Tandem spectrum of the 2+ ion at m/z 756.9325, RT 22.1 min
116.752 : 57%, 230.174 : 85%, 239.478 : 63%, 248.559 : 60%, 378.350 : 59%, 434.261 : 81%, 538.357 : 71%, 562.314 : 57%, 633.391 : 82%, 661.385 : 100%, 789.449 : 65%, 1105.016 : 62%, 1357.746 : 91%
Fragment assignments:
538.36,y2
434.26,b1
661.39,b3
789.45,b4
633.39,a3
Candidate peptides:
#1 [TMTpro]-EQVQADSK[TMTpro] (prob. 99%)
Formula: C52[13C]14H111N13[15N]4O22 | Calculated monoisotopic mass: 1511.8441 Da | Species: Mus musculus | Observed mass: 1511.850 Da | Order not shown by the fragments: Q2-V3, A5-D6, S7-K8

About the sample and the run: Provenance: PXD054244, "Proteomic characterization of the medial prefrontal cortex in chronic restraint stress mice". organism=Mus musculus. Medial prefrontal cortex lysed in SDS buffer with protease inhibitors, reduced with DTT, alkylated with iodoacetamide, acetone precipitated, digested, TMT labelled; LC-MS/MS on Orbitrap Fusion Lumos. Sample details: material: medial prefrontal cortex. For digestion, trypsin was used. Source instrument: Orbitrap Fusion Lumos.